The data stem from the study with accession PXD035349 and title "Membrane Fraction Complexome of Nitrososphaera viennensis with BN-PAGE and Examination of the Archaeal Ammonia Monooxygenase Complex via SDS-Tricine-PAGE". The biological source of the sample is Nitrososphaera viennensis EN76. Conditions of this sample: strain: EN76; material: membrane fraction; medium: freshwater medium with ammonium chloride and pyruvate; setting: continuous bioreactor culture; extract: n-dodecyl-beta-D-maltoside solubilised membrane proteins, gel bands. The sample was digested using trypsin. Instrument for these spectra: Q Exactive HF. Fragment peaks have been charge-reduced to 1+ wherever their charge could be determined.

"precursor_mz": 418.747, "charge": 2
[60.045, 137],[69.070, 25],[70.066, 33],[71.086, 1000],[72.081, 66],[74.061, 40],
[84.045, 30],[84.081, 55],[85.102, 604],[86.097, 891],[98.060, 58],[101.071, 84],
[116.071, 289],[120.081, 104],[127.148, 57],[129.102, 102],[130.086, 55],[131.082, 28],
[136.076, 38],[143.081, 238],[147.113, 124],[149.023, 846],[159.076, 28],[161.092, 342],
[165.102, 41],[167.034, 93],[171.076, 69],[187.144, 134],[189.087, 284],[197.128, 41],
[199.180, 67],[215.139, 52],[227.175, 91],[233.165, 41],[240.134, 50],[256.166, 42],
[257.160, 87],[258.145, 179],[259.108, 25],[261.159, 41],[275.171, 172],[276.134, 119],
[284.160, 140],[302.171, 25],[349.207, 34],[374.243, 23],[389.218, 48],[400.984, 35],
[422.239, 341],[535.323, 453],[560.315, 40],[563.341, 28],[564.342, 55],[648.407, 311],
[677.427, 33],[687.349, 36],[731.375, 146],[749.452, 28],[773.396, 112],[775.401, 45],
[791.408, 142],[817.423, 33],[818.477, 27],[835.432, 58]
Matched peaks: a1+ 60.045, imm. T 74.061, imm. Q-NH3 84.045, imm. K-NH3 84.081, imm. L/I 86.097, imm. Q 101.071, imm. F 120.081, y1-H2O+ 129.102, y1-NH3+ 130.086, y1+ 147.113, a2+ 161.092, b2-H2O+ 171.076, int. TI-CO 187.144, b2+ 189.087, int. TI-H2O 197.128, int. IL-CO 199.180, int. TI 215.139, int. IL 227.175, int. LF-CO 233.165, y2-H2O+ 257.160, y2-NH3+ 258.145, int. LF 261.159, y2+ 275.171, int. FQ 276.134, b3-H2O+ 284.160, b3+ 302.171, int. ILF 374.243, int. LFQ 389.218, y3+ 422.239, y4+ 535.323, y5+ 648.407, y6+ 749.452
Suggested sequence: STILFQK
Confidence: 0.99
Molecular formula: C39H65N9O11 | Calculated monoisotopic mass: 835.4804 Da | Bonds covered: 6 of 6 | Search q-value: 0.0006 | Protein match: Uncharacterized protein (NVIE_016740, A0A060HS03) | Position in protein: 184-190 | Neutral mass: 835.479 Da | Residues whose order the peaks leave open: none